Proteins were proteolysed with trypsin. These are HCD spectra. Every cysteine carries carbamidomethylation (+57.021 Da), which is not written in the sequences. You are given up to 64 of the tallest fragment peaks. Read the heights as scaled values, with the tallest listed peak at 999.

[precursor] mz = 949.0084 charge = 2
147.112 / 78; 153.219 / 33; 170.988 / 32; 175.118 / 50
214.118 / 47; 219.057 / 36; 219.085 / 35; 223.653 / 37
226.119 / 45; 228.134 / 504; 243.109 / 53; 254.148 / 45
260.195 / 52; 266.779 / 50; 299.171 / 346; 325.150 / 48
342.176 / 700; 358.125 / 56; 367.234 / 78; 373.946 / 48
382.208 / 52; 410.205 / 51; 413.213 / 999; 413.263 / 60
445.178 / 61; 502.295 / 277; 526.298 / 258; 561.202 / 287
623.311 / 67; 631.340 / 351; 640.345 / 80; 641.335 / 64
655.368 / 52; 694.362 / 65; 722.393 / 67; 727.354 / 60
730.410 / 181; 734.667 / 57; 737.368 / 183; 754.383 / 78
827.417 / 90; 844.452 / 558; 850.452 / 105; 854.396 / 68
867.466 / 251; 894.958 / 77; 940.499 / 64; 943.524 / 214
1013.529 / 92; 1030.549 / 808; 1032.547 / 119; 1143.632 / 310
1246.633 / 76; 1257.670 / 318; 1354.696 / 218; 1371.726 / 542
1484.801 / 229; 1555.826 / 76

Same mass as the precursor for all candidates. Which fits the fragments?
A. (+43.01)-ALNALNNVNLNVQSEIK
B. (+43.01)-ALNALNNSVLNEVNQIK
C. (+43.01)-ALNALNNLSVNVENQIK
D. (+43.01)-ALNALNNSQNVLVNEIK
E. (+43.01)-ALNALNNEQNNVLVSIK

Answer C: (+43.01)-ALNALNNLSVNVENQIK.

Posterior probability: 99%
Annotation: [(147.112, "y1"), (260.195, "y2"), (502.295, "y4"), (631.340, "y5"), (730.410, "y6"), (844.452, "y7"), (943.524, "y8"), (1030.549, "y9"), (1143.632, "y10"), (1257.670, "y11"), (1371.726, "y12"), (1484.801, "y13"), (1555.826, "y14"), (228.134, "b2"), (342.176, "b3"), (413.213, "b4"), (526.298, "b5"), (640.345, "b6"), (754.383, "b7"), (867.466, "b8"), (827.417, "y7-17"), (1013.529, "y9-17"), (1354.696, "y12-17"), (325.150, "b3-17"), (623.311, "b6-17"), (940.499, "p-17^2+"), (214.118, "int. VN"), (243.109, "int. NQ"), (299.171, "int. LNA")]